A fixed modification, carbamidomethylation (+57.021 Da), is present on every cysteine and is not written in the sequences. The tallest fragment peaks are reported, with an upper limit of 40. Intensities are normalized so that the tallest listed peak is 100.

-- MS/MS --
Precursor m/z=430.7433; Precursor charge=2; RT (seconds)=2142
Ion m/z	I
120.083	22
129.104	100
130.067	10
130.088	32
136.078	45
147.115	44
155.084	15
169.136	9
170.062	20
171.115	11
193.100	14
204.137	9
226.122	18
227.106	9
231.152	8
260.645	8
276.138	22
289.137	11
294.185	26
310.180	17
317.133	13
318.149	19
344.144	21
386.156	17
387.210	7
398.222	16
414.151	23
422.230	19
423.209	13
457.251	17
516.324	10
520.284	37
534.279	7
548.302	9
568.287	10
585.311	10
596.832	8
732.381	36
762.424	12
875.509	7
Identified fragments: y1 +K 147.115 | y2 +G 204.137 | y7 732.381 | b4 457.251 | y1-NH3 130.088 | b5-H2O 568.287
Possible identities:
1) KAAWEAGK - 75%
2) KSGGGNRGK - 5%
Different peptides fit this precursor.

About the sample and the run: Experimental condition: material: bacterial cells; medium: meat simulation medium; time: exponential growth phase. Proteins were cut into peptides with trypsin. Acquisition: HCD on Q Exactive HF-X.